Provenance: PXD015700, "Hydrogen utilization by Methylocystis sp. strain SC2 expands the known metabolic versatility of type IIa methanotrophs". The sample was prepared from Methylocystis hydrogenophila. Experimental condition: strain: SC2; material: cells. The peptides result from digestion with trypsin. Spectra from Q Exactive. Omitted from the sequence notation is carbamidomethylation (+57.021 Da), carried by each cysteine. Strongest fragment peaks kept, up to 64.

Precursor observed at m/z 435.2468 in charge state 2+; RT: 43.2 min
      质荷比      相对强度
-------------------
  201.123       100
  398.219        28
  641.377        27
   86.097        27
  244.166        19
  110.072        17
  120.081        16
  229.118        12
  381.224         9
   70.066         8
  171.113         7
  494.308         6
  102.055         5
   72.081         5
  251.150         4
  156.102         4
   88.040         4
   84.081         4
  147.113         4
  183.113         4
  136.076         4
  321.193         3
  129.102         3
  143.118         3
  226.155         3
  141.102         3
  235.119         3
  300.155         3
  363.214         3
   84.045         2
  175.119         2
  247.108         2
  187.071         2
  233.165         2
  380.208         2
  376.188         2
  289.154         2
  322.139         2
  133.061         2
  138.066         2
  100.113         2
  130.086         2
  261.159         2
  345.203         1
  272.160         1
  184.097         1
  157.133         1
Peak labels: 147.113: y1; 244.166: y2; 381.224: y3; 494.308: y4; 641.377: y5; 321.193: y5(2+); 229.118: b2; 376.188: b3; 129.102: y1-H2O; 130.086: y1-NH3; 226.155: y2-H2O; 363.214: y3-H2O; 88.040: a1; 201.123: a2; 233.165: int(IF-CO); 235.119: int(HP); 251.150: int(LH); 261.159: int(IF); 398.219: int(FLH); 70.066: immonium P; 84.081: immonium K-NH3; 86.097: immonium L/I; 110.072: immonium H; 120.081: immonium F
Peptide call: DIFLHPK
Confidence: firm, 98%
Competing matches: none
Mods: none; Theoretical neutral mass: 868.4807 Da; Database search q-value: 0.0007; Observed mass: 868.479 Da; Stretches of unproven order: D1-I2